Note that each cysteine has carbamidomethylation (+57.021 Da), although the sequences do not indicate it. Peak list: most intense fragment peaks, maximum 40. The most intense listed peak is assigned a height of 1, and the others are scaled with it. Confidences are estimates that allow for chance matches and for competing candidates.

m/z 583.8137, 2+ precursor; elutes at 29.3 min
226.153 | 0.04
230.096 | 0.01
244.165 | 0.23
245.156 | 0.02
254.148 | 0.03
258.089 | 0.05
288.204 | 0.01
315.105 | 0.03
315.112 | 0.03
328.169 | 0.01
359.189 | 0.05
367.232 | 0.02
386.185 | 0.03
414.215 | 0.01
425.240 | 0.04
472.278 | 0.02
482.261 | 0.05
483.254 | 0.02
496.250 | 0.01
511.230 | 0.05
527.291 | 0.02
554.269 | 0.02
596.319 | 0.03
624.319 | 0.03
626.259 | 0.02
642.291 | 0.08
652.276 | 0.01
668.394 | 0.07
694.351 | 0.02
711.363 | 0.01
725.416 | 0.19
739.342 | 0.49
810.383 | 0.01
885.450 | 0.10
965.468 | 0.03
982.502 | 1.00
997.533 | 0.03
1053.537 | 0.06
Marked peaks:
- y2, 244.165
- y3, 359.189
- y4, 472.278
- y6, 668.394
- y7, 725.416
- y8, 885.450
- y9, 982.502
- y10, 1053.537
- y2-18, 226.153
- y9-17, 965.468
- int. PC-28, 230.096
- int. GPV, 254.148
- int. PC, 258.089
- int. PCG, 315.112
- int. GPVL, 367.232
- int. PVLD, 425.240
- int. PCGPV, 511.230
- int. PCGPVL, 624.319
Candidate: LAPCGPVLDPK
Confidence: 99%
Other possibilities: none
Modifications: only the fixed ones; Chemical formula: C52H87N13O15S; Explained intensity: 69%; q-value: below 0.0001; Protein: Bifunctional glutamine synthetase adenylyltransferase/adenylyl-removing enzyme (glnE, Q9A4S7); Residues: 36-46; Protein's organism: Caulobacter vibrioides; Neutral mass: 1165.613 Da; Order not fixed by the main ion series: P6-V7, P10-K11

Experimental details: The sample derives from Caulobacter vibrioides NA1000. Conditions of this sample: strain: NA1000; material: whole cells. The digestion used trypsin. The instrument was timsTOF Pro.